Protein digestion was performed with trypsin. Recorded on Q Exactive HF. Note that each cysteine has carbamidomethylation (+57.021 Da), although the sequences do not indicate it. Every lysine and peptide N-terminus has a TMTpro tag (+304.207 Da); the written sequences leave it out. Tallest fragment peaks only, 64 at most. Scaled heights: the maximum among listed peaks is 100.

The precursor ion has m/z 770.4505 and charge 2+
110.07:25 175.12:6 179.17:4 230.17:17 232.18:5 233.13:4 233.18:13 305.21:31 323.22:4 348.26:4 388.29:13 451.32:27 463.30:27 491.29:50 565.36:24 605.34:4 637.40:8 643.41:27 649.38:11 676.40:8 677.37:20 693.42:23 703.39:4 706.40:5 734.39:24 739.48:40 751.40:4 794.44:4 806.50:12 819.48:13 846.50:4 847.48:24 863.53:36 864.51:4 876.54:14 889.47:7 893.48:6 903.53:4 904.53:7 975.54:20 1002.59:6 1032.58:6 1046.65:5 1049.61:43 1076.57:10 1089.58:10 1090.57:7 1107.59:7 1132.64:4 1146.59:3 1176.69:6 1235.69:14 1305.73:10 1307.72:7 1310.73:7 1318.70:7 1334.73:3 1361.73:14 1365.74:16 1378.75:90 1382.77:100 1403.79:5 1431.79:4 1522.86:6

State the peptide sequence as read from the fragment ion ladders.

Charge 2+ and m/z 770.4505 put the neutral mass of the precursor at 1538.886 Da.

Stepping through the y ions from the C-terminus, beginning from water plus a proton (19.018):
y1 451.32: +432.30 = K(+304.21)
y2 565.36: +114.04 = N
y3 693.42: +128.06 = Q
y4 806.50: +113.08 = L/I
y5 863.53: +57.03 = G
y6 1049.61: +186.08 = W
Taking the last y ion from MH+ leaves 490.28 = W with the terminal +304.21

Start at 1.007 (a proton) and follow the b series from the N-terminus:
b1 491.29: +490.28 = W with the terminal +304.21
b2 677.37: +186.08 = W
b3 734.39: +57.02 = G
b4 847.48: +113.09 = L/I
b5 975.54: +128.06 = Q
b6 1089.58: +114.04 = N
Whole peptide (MH+, less water) minus the last b ion: 432.30 = K(+304.21)

Peptide matched to the spectrum: WWGLQNK, computed mass 1538.885 Da. Caveat: nothing in these steps tells L from I.

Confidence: 99%
Identified fragments:
451.32 y1
565.36 y2
693.42 y3
806.50 y4
863.53 y5
1049.61 y6
491.29 b1
677.37 b2
734.39 b3
847.48 b4
975.54 b5
1089.58 b6
676.40 y3-NH3
846.50 y5-NH3
1032.58 y6-NH3
463.30 a1
649.38 a2
706.40 a3
819.48 a4
305.21 tag ion